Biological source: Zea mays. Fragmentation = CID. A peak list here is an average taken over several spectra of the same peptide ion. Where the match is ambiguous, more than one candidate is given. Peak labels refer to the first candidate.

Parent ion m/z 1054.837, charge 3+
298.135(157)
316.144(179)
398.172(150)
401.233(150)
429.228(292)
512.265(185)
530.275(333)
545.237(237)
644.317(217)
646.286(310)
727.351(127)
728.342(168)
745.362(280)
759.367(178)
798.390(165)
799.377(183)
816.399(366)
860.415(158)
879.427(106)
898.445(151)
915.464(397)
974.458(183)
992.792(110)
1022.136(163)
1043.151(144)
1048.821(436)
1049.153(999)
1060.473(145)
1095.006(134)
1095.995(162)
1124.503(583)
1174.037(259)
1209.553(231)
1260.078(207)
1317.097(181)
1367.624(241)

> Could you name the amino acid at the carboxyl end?
It is histidine (H).

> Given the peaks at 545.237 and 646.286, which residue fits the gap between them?
Here the gap is 101.049, a match for threonine (T) with its residue mass of 101.048.

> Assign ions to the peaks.
398.172 y4, 545.237 y5, 646.286 y6, 759.367 y7, 860.415 y8, 974.458 y9, 1060.473 y19++, 1095.995 y20++, 1124.503 y21++, 1174.037 y22++, 1209.553 y23++, 1260.078 y24++, 1317.097 y25++, 1367.624 y26++, 992.792 y28+++, 316.144 b3, 429.228 b4, 530.275 b5, 644.317 b6, 745.362 b7, 816.399 b8, 915.464 b9, 879.427 b17++, 1095.006 b21++, 298.135 b3-H2O, 512.265 b5-H2O, 727.351 b7-H2O, 728.342 b7-NH3, 798.390 b8-H2O, 799.377 b8-NH3, 898.445 b9-NH3, 401.233 a4, 1048.821 precursor-H2O+++, 1049.153 precursor-NH3+++

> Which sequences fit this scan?
VSELTNTAVGAELTHSFSTNENTLTFGGQH (99%)